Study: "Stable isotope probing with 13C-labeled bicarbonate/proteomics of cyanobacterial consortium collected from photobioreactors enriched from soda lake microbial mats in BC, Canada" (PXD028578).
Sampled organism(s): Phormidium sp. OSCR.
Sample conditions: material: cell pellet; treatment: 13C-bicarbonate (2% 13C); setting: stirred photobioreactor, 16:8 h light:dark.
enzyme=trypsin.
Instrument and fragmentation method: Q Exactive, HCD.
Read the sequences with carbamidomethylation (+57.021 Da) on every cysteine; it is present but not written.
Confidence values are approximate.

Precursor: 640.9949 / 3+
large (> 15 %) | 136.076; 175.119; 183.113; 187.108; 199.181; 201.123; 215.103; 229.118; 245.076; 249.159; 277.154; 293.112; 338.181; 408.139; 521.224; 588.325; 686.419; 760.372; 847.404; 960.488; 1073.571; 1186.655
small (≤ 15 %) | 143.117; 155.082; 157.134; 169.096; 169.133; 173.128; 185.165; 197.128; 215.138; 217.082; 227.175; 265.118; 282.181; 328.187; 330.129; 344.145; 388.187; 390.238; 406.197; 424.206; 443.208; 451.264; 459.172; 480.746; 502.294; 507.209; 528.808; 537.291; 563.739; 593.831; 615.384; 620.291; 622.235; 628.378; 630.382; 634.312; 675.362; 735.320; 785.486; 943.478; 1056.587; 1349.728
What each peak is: y1 +R at 175.119, y2 +Y at 338.181, y3 +L at 451.264, y4 +H at 588.325, y6 +GD at 760.372, y7 +S at 847.404, y7^2 at 424.206, y8 +L at 960.488, y8^2 at 480.746, y9 +I at 1073.571, y9^2 at 537.291, y10 +L at 1186.655, y10^2 at 593.831, y11 +Y at 1349.728, y11^2 at 675.362, b2 +LD at 229.118, b3 +V at 328.187, b4 +D at 443.208, b6 +EY at 735.320, b8-18 at 943.478, a2 at 201.123, int DV-28 at 187.108, int LI-28 at 199.181, int DV at 215.103, int DE-28 at 217.082, int LI at 227.175, int DE at 245.076, int YL-28 at 249.159, int EY-28 at 265.118, int YL at 277.154, int EY at 293.112, int DVD at 330.129, int VDE at 344.145, int EYL-18 at 388.187, int YLI at 390.238, int EYL at 406.197, int DEY at 408.139, int DVDE at 459.172, int VDEY at 507.209, int DEYL at 521.224, Imm-Y at 136.076
Interpretation: LDVDEYLILSGDHLYR, secure, 99%
Elemental formula: C87H133N21O28 | Theoretical neutral mass: 1919.9629 Da | Share of listed intensity explained: 81% | Bonds covered: 13 of 15 | Neutral mass: 1919.963 Da | Specificity: one end was not made by the enzyme | Order taken from the database: L1-D2, G11-D12